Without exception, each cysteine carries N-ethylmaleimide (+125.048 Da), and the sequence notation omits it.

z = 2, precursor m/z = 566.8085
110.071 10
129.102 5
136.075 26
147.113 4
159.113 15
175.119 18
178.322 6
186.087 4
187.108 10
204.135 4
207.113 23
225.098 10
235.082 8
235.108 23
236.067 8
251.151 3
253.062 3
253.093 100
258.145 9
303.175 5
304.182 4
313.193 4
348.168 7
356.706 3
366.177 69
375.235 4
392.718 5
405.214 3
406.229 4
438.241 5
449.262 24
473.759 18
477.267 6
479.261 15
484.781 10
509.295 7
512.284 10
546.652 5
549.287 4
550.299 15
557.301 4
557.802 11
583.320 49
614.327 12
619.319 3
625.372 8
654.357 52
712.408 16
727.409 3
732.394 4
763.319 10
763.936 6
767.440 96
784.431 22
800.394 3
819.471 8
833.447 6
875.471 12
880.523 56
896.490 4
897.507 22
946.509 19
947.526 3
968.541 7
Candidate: DHIIAPPVDR (confidence 99%)
Molecular formula: C50H81N15O15
Precursor mass error: -1.1 ppm
Explained intensity: 55%
Cleavages seen: 6 of 9
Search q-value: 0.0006
Precursor neutral mass: 1131.602 Da
What each peak is: 110.071 -> immonium H, 175.119 -> y(1), 225.098 -> a(2), 235.082 -> b(2)-H2O, 251.151 -> internal HI, 253.093 -> b(2), 348.168 -> b(3)-H2O, 366.177 -> b(3), 479.261 -> b(4), 509.295 -> y(9)++, 550.299 -> b(5), 557.802 -> precursor-H2O++, 583.320 -> y(5), 654.357 -> y(6), 767.440 -> y(7), 880.523 -> y(8)

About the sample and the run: Species listed for the study: Yarrowia lipolytica and Rhodotorula toruloides. The proteins had been digested by trypsin. Fragmentation = HCD.